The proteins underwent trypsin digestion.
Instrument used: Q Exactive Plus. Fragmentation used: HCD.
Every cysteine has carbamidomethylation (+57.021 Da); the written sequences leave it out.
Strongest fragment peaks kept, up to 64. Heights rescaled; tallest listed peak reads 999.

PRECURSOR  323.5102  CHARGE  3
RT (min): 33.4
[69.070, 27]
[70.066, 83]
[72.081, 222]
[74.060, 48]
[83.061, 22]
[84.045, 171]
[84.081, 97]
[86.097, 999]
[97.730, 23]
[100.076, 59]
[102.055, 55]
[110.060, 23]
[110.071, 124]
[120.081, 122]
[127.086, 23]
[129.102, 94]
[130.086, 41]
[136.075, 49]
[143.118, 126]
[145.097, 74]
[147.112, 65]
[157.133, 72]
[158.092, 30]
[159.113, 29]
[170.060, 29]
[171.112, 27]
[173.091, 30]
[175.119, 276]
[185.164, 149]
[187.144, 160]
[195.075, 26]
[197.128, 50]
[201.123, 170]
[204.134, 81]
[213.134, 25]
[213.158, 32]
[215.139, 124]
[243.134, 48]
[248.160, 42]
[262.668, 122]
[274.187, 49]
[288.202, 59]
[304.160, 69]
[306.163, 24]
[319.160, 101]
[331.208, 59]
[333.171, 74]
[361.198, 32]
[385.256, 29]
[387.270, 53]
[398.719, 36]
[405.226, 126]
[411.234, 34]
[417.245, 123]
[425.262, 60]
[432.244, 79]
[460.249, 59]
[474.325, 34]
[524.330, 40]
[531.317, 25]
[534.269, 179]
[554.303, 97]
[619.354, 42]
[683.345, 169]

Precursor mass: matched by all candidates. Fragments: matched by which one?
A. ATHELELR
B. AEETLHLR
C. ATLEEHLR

The answer is C.

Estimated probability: 0.99
Peak identities:
m/z 175.119: y1
m/z 288.202: y2
m/z 425.262: y3
m/z 213.134: y3 2+
m/z 554.303: y4
m/z 683.345: y5
m/z 398.719: y6 2+
m/z 173.091: b2
m/z 158.092: y1-NH3
m/z 333.171: y5-H2O 2+
m/z 145.097: a2
m/z 74.060: T immonium
m/z 84.045: E-H2O immonium
m/z 86.097: L/I immonium
m/z 102.055: E immonium
m/z 110.071: H immonium